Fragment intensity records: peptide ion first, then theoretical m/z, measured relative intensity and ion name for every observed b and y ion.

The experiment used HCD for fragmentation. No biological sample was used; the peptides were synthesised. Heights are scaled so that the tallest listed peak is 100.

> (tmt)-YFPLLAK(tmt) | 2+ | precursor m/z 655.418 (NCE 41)
* 376.276;37% <y1>
* 385.771;1% <y5 2+>
* 393.234;100% <b1>
* 447.313;42% <y2>
* 540.302;53% <b2>
* 560.397;32% <y3>
* 637.355;7% <b3>
* 673.481;11% <y4>
* 750.439;19% <b4>
* 770.534;60% <y5>
* 863.523;11% <b5>
* 917.602;17% <y6>
* 934.560;4% <b6>

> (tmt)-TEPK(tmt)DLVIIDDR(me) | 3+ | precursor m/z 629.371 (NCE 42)
* 189.135;70% <y1>
* 304.162;100% <y2>
* 331.218;12% <b1>
* 419.188;5% <y3>
* 457.789;3% <b4 2+>
* 460.260;23% <b2>
* 515.303;53% <b5 2+>
* 532.273;3% <y4>
* 571.845;27% <b6 2+>
* 621.379;29% <b7 2+>
* 645.357;6% <y5>
* 677.921;10% <b8 2+>
* 713.927;11% <y10 2+>
* 734.463;1% <b9 2+>
* 744.425;4% <y6>
* 778.448;2% <y11 2+>
* 791.976;6% <b10 2+>
* 849.490;2% <b11 2+>
* 857.509;12% <y7>
* 972.536;3% <y8>
* 1029.598;2% <b5>
* 1426.847;2% <y10>

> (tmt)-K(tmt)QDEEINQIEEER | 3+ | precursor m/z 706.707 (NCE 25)
* 175.119;23% <y1>
* 294.218;5% <b1 2+>
* 304.162;43% <y2>
* 358.247;7% <b2 2+>
* 415.760;100% <b3 2+>
* 433.204;13% <y3>
* 459.220;1% <y7 2+>
* 480.282;18% <b4 2+>
* 544.803;33% <b5 2+>
* 562.247;7% <y4>
* 601.345;26% <b6 2+>
* 658.367;17% <b7 2+>
* 675.331;8% <y5>
* 722.396;34% <b8 2+>
* 778.938;19% <b9 2+>
* 803.389;5% <y6>
* 843.459;25% <b10 2+>
* 907.980;35% <b11 2+>
* 917.432;10% <y7>
* 972.502;18% <b12 2+>
* 1030.516;6% <y8>
* 1201.683;2% <b6>
* 1288.602;18% <y10>
* 1403.629;2% <y11>

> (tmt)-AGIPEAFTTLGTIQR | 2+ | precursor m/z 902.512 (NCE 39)
* 175.119;19% <y1>
* 301.207;21% <b1>
* 303.178;3% <y2>
* 358.229;100% <b2>
* 416.262;3% <y3>
* 471.313;62% <b3>
* 517.309;1% <y4>
* 574.331;5% <y5>
* 687.415;4% <y6>
* 697.408;10% <b5>
* 768.445;11% <b6>
* 788.462;3% <y7>
* 889.510;5% <y8>
* 915.514;6% <b7>
* 1016.561;2% <b8>
* 1036.579;4% <y9>
* 1107.616;10% <y10>
* 1117.609;2% <b9>
* 1236.658;2% <y11>
* 1333.711;27% <y12>
* 1503.817;2% <y14>

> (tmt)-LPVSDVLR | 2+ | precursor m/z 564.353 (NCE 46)
* 175.119;100% <y1>
* 288.203;12% <y2>
* 343.254;74% <b1>
* 387.271;71% <y3>
* 440.307;5% <b2>
* 502.298;6% <y4>
* 539.375;12% <b3>
* 589.330;10% <y5>
* 626.407;5% <b4>
* 688.399;6% <y6>
* 741.434;67% <b5>
* 785.452;52% <y7>
* 840.503;4% <b6>

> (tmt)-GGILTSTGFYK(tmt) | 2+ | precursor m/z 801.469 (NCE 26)
* 287.192;16% <b1>
* 344.213;27% <b2>
* 376.276;88% <y1>
* 457.297;95% <b3>
* 539.339;41% <y2>
* 570.381;92% <b4>
* 671.429;54% <b5>
* 686.407;22% <y3>
* 743.429;53% <y4>
* 758.461;33% <b6>
* 844.477;44% <y5>
* 859.509;22% <b7>
* 916.530;26% <b8>
* 931.509;60% <y6>
* 1032.556;100% <y7>
* 1063.599;36% <b9>
* 1145.640;72% <y8>
* 1226.662;35% <b10>
* 1258.724;13% <y9>
* 1315.746;21% <y10>

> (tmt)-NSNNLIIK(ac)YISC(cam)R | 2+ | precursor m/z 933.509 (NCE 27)
* 175.119;42% <y1>
* 344.213;72% <b1>
* 422.182;46% <y3>
* 431.245;28% <b2>
* 535.266;23% <y4>
* 545.288;33% <b3>
* 584.848;26% <b8 2+>
* 659.331;36% <b4>
* 698.329;51% <y5>
* 772.415;63% <b5>
* 868.435;59% <y6>
* 885.499;100% <b6>
* 981.519;63% <y7>
* 998.583;75% <b7>
* 1094.603;25% <y8>
* 1168.689;38% <b8>
* 1331.752;22% <b9>
* 1435.773;14% <y11>
* 1444.836;18% <b10>
* 1522.805;19% <y12>

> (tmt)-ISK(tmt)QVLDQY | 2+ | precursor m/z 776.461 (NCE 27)
* 310.140;1% <y2>
* 343.254;5% <b1>
* 430.286;1% <b2>
* 458.305;4% <b4 2+>
* 507.839;12% <b5 2+>
* 564.381;17% <b6 2+>
* 621.895;100% <b7 2+>
* 685.924;34% <b8 2+>
* 787.544;2% <b3>
* 915.603;2% <b4>
* 1014.671;3% <b5>
* 1127.755;3% <b6>
* 1209.668;7% <y8>
* 1242.782;4% <b7>

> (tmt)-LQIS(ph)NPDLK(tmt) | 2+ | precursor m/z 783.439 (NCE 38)
* 343.254;56% <b1>
* 351.223;1% <y4 2+>
* 376.276;41% <y1>
* 471.313;69% <b2>
* 489.360;100% <y2>
* 584.397;21% <b3>
* 604.387;5% <y3>
* 701.440;49% <y4>
* 815.482;14% <y5>
* 865.438;1% <b5>
* 982.481;1% <y6>
* 1077.518;2% <b7>

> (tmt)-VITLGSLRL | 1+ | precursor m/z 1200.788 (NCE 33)
* 329.239;84% <b1>
* 442.323;74% <b2>
* 543.370;100% <b3>
* 545.341;24% <y5>
* 656.454;99% <b4>
* 713.476;48% <b5>
* 800.508;71% <b6>
* 913.592;48% <b7>
* 1069.693;75% <b8>